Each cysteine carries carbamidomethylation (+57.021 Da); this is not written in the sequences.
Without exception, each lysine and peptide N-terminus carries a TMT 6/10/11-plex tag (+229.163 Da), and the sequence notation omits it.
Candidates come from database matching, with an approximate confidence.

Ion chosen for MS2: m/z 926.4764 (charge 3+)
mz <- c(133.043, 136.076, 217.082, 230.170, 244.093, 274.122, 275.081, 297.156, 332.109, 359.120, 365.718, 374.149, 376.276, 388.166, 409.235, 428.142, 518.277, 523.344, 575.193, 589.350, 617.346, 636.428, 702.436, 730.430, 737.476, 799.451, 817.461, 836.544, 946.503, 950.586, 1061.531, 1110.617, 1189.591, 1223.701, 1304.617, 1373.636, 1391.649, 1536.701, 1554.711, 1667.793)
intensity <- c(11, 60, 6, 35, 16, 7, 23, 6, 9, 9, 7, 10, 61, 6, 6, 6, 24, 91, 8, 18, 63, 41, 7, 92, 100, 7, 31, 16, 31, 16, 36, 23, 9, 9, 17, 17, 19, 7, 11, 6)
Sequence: SSNVLSEDQDSYLCNVTLFK (99%)
PTMs: only the fixed ones
Molecular formula: C115[13C]8H195N27[15N]2O41S
Monoisotopic mass: 2776.3995 Da
Error: +2.8 ppm
Bonds covered: 17 of 19
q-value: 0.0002
Marked peaks: 133.043 [imm. C(cam)], 136.076 [imm. Y], 217.082 [internal SE], 230.170 [tag ion], 244.093 [internal DQ], 274.122 [internal LC], 275.081 [internal CN], 332.109 [internal SED], 359.120 [internal DQD], 374.149 [internal CNV], 376.276 [y1], 388.166 [internal LCN], 518.277 [b3], 523.344 [y2], 589.350 [a4], 617.346 [b4], 636.428 [y3], 702.436 [a5], 730.430 [b5], 737.476 [y4], 799.451 [b6-H2O], 817.461 [b6], 836.544 [y5], 946.503 [b7], 950.586 [y6], 1061.531 [b8], 1110.617 [y7], 1189.591 [b9], 1223.701 [y8], 1304.617 [b10], 1373.636 [b11-H2O], 1391.649 [b11], 1536.701 [b12-H2O], 1554.711 [b12], 1667.793 [b13]

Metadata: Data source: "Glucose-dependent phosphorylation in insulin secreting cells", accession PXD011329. The origin of the sample is Rattus norvegicus. Sample conditions: strain: INS-1E; material: cell lysate; medium: Krebs-Ringer bicarbonate HEPES buffer; extract: TiO2 phosphopeptide-enriched; multiplexed conditions: high glucose 16.7 mM and low glucose 2.5 mM at 5, 30 and 60 min. Cleavage enzyme: trypsin. Recorded on LTQ Orbitrap Elite.